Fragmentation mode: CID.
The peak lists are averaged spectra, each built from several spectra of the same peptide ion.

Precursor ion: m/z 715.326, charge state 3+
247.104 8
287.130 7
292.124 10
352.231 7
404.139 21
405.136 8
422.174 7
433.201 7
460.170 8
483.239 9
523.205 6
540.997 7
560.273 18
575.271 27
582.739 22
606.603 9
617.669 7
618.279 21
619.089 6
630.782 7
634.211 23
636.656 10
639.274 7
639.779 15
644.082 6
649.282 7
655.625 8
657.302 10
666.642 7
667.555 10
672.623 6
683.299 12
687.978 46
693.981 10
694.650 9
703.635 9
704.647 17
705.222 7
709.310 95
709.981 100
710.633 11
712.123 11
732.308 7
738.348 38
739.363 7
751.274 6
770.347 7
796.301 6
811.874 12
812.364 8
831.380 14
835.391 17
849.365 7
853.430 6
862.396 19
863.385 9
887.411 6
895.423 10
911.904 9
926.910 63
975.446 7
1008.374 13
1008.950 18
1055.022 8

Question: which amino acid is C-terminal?
Arginine (R).

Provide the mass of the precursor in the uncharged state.
It is 2142.956 Da, since (m/z − 1.00728) × 3 gives that value.

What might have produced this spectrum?
QYETM(ox)VVLRPDM(ox)SEEER - 99%

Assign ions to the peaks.
247.104: M(ox)V internal, 287.130: y2-NH3, 292.124: b2, 404.139: b3-NH3, 405.136: b3-NH3 isotope, 433.201: y3, 560.273: b9-NH3++, 582.739: y9++, 618.279: y15+++, 630.782: y10-NH3++, 639.274: y10++, 649.282: y5, 672.623: y16+++, 693.981: precursor-CH4SO+++, 705.222: PDM(ox)SEE internal, 709.310: precursor-H2O+++, 732.308: y6-CH4SO, 738.348: y12++, 751.274: b6-NH3, 796.301: y6, 811.874: y13++, 812.364: y13++ isotope, 849.365: b7-H2O, 862.396: y14++, 911.904: b15-H2O++, 926.910: y15++, 1008.374: y8